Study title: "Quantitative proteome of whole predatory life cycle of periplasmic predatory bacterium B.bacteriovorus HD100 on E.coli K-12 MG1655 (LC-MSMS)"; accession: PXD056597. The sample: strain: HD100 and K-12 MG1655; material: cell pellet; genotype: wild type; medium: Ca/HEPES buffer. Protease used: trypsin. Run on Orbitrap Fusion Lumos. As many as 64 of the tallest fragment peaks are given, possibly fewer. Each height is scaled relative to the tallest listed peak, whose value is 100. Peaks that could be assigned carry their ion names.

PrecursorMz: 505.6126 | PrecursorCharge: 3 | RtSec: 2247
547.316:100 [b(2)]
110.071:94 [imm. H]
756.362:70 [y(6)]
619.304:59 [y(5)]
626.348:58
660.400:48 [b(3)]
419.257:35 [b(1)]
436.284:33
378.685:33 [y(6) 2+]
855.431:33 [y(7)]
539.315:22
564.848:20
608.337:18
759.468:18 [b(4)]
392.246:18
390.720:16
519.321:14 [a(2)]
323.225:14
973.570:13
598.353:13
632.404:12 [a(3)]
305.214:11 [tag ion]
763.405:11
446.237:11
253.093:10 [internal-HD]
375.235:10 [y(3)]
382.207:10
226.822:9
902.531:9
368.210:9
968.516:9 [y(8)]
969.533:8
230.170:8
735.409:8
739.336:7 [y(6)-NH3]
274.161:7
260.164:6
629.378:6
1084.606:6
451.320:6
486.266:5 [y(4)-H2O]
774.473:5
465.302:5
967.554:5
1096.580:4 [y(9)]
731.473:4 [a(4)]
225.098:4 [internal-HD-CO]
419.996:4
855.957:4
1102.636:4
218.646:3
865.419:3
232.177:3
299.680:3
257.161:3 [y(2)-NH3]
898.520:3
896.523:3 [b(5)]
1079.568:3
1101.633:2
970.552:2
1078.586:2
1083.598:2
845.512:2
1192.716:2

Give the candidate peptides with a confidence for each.
(tmtpro)-NQLVHDETVR - high

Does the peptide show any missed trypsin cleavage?
There are none.

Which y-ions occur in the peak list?
y3, y5, y6, y7, y8 and y9.

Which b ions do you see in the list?
b1, b2, b3, b4 and b5.

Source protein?
histidine kinase (cheA, Q6MHS1), residues 286 to 295.